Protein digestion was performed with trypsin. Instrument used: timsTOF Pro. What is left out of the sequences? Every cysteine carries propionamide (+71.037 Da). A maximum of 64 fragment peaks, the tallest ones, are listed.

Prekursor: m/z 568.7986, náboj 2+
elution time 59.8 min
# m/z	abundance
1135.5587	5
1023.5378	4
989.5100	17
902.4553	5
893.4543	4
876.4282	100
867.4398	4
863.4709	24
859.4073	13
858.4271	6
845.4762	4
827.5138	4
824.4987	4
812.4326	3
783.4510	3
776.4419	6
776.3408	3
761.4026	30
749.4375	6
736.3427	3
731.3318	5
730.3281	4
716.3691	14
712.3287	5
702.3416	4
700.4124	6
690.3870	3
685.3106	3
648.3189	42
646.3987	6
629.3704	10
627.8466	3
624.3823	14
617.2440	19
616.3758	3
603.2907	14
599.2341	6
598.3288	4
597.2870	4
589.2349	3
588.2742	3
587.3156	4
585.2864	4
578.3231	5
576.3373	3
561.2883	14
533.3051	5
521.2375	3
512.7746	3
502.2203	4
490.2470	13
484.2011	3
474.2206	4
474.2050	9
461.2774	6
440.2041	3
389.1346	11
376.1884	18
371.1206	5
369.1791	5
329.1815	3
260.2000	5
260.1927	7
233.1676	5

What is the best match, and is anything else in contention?
FIDLSADDIK
Chance of being right: 99%

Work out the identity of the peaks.
233.1676  a2
260.2000  y2
376.1884  b3
490.2470  y4
561.2883  y5
648.3189  y6
761.4026  y7
858.4271  y8-H2O
859.4073  y8-NH3
876.4282  y8
989.5100  y9

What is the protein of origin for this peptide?
Synapse differentiation-inducing gene protein 1 (SYNDIG1, Q9H7V2), residues 133 to 142.

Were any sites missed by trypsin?
It has none.